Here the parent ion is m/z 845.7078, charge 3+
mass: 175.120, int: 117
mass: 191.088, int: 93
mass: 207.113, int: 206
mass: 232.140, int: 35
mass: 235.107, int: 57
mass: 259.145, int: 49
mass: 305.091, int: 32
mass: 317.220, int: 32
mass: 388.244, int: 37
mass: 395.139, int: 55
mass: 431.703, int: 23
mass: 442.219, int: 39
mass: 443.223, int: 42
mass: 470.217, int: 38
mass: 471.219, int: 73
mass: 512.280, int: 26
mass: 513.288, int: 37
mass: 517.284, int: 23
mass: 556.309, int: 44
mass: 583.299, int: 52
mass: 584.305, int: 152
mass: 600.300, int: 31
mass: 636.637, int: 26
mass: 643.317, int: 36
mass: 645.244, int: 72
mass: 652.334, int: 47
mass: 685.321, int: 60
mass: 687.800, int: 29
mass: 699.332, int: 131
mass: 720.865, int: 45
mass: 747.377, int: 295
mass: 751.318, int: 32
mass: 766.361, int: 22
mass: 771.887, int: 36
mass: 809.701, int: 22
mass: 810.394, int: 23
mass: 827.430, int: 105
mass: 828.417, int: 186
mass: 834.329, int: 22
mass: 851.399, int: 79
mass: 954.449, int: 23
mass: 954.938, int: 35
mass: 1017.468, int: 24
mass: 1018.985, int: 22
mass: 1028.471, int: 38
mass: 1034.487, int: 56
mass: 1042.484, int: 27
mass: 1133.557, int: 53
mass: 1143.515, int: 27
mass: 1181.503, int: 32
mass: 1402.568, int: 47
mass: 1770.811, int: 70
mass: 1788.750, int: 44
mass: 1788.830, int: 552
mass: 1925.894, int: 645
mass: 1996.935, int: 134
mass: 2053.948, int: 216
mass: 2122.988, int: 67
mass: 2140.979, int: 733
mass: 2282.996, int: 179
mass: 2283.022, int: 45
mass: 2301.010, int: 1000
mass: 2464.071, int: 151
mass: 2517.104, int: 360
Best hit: AYC[+57.0215]SGAHSC[+57.0215]THGLVTADTEEGRR (prob. 0.99)
Elemental formula: C101H159N35O38S2
Error: -0.4 ppm
Bonds covered: 18 of 22
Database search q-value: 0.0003
Observed mass: 2534.102 Da
Fragment assignments: {"y1": 175.12, "a2": 207.11, "b2": 235.11, "y4 2+": 259.15, "C[+57.0215]SG internal": 305.09, "y3": 388.24, "b3": 395.14, "y7 2+": 431.70, "y4": 517.28, "b12 2+": 645.24, "y12 2+": 652.33, "y13 2+": 720.87, "y6": 747.38, "b14 2+": 751.32, "b8": 834.33, "y15 2+": 851.40, "y17-H2O 2+": 954.45, "y17-NH3 2+": 954.94, "y9-NH3": 1017.47, "y9": 1034.49, "y10": 1133.56, "b13": 1402.57, "y16-H2O": 1770.81, "b17": 1788.75, "y16": 1788.83, "y17": 1925.89, "y18": 1996.94, "y19": 2053.95, "y20-H2O": 2122.99, "y20": 2140.98, "y21-H2O": 2283.00, "y21": 2301.01, "y22": 2464.07}

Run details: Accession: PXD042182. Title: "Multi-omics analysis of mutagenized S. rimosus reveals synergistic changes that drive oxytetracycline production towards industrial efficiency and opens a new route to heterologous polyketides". The sample was prepared from Streptomyces rimosus subsp. rimosus. For digestion, trypsin was used. These spectra were measured on Q Exactive HF. Processing: isotope clusters collapsed and converted to charge 1; other peaks left as measured.